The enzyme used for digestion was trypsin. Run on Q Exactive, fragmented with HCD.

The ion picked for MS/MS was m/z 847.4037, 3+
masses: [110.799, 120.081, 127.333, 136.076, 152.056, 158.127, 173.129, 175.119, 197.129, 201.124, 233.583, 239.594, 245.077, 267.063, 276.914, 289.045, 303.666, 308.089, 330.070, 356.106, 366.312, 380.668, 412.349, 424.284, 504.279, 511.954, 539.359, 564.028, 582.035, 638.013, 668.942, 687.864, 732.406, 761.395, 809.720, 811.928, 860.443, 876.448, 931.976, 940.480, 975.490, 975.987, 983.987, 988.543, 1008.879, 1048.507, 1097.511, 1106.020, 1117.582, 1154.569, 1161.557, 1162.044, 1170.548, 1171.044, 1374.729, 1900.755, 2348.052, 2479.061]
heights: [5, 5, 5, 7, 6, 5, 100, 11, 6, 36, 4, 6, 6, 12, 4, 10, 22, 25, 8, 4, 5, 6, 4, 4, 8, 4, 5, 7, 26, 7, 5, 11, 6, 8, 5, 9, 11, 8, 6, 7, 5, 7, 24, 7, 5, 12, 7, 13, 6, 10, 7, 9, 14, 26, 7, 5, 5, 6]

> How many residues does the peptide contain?
Its length is 22 residues.

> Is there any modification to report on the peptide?
No, none to report.

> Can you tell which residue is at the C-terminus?
Arginine, R.

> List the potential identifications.
SLEDESQETFGSLEKENLESLR [secure]

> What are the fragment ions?
120.081 Imm-F, 173.129 a2, 175.119 y1, 201.124 b2, 245.077 internal ED, 504.279 y4, 687.864 y12²⁺, 761.395 y13²⁺, 811.928 y14²⁺, 860.443 y7, 876.448 y15²⁺, 931.976 y16-NH3²⁺, 940.480 y16²⁺, 975.490 y17-NH3²⁺, 975.987 y17-NH3²⁺ iso1, 983.987 y17²⁺, 988.543 y8, 1048.507 y18²⁺, 1097.511 y19-NH3²⁺, 1106.020 y19²⁺, 1117.582 y9, 1161.557 y20-H2O²⁺, 1162.044 y20-NH3²⁺, 1170.548 y20²⁺, 1171.044 y20²⁺ iso1, 1374.729 y12, 2348.052 b21-H2O

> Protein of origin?
Nestin (Nes, Q6P5H2), residues 1010 to 1031.

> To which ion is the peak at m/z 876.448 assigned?
That's y15²⁺ at m/z 876.448, in other words the last 15 residues (ETFGSLEKENLESLR), charge 2+.